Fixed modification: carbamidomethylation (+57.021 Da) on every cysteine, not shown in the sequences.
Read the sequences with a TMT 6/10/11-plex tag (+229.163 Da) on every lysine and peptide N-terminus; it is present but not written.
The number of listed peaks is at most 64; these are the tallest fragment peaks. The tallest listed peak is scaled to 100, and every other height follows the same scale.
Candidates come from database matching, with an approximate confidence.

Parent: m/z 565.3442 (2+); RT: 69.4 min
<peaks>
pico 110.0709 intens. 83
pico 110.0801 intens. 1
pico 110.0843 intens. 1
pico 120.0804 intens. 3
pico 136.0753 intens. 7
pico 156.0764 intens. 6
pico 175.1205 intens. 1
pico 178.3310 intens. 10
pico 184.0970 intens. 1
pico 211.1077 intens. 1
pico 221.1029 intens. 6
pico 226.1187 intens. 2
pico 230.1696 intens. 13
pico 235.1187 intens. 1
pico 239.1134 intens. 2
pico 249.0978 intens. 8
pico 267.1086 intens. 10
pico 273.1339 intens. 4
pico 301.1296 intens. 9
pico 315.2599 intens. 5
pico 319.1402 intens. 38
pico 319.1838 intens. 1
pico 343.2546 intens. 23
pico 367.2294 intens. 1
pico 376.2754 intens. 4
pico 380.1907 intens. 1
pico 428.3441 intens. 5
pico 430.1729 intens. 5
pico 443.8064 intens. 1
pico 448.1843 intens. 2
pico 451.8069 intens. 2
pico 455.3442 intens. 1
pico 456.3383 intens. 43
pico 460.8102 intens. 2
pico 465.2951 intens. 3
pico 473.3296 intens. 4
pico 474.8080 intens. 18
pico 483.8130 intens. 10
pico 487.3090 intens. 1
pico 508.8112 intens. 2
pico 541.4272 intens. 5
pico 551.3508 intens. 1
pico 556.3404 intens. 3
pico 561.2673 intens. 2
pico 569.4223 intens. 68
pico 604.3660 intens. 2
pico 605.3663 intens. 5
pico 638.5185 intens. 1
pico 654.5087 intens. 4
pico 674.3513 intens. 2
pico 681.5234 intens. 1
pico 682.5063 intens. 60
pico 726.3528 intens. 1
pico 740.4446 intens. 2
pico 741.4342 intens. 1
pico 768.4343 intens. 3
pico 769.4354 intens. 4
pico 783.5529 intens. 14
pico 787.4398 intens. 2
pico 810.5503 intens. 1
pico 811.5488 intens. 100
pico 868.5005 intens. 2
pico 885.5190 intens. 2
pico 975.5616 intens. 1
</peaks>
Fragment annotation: imm(H) (110.0709); imm(Y) (136.0753); tag ion (230.1696); internal EH-CO (239.1134); internal EH-H2O (249.0978); internal EH (267.1086); y2-H2O+ (301.1296); a1+ (315.2599); y2+ (319.1402); b1+ (343.2546); internal LEH (380.1907); a2+ (428.3441); y3-H2O+ (430.1729); y3+ (448.1843); b2+ (456.3383); b6++ (474.8080); a3+ (541.4272); precursor-H2O++ (556.3404); y4+ (561.2673); b3+ (569.4223); a4+ (654.5087); y5+ (674.3513); b4+ (682.5063); a5+ (783.5529); y6+ (787.4398); b5+ (811.5488)
Likeliest peptide: LIILEHY
Est. probability: 99%
Not ruled out: none in contention
Calculated mass: 1128.6746 Da
Precursor mass error: -0.7 ppm
Share of listed intensity explained: 84%
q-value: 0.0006
Protein: Glucosamine-6-phosphate deaminase 1 (GNPDA1, P46926)
Protein positions: 3-9
Observed mass: 1128.674 Da
Termini: one end was not made by the enzyme

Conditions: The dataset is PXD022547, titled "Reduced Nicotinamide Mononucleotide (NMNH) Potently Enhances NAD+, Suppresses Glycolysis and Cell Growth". The biological source of the sample is Homo sapiens. Sample details: material: cultured cells. Proteolytic enzyme: trypsin. Recorded with HCD fragmentation (instrument: Orbitrap Fusion Lumos).